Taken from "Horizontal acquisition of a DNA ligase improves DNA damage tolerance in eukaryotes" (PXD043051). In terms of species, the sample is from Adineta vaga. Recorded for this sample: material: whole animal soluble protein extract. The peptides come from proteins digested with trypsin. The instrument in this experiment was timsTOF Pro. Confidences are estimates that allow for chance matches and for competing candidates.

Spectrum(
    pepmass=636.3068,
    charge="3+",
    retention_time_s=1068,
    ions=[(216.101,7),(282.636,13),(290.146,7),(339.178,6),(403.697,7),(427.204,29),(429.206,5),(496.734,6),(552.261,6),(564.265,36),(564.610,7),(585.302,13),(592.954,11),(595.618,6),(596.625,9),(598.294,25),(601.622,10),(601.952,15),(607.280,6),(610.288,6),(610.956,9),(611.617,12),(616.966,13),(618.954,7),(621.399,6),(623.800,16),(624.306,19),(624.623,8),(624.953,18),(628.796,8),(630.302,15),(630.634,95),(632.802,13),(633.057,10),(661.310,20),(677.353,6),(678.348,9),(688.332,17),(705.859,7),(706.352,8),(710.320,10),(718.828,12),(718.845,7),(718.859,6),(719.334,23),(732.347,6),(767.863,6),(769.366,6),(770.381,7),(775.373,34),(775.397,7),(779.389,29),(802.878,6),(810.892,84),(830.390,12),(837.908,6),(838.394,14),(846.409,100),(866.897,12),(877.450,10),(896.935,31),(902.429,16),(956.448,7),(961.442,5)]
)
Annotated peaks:
b2	216.101
y4^2+	282.636
y2	290.146
y5^2+	339.178
y6^2+	403.697
y3	427.204
y4	564.265
y14^3+	564.610
y15^3+	598.294
p-H2O^3+	630.302
p-NH3^3+	630.634
y10^2+	661.310
y5	677.353
y11-NH3^2+	710.320
y11^2+	718.828
b13-NH3^2+	732.347
y12^2+	775.373
y13^2+	810.892
y14^2+	846.409
b15^2+	866.897
y15^2+	896.935
Top hit: NTAALDRETEELHHN[Deamidated]R (confident)
Mods: deamidation on N15
Precursor error: +3.0 ppm
Intensity explained: 56%
Cleavages seen: 12 of 15
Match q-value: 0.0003
Measured neutral mass: 1905.899 Da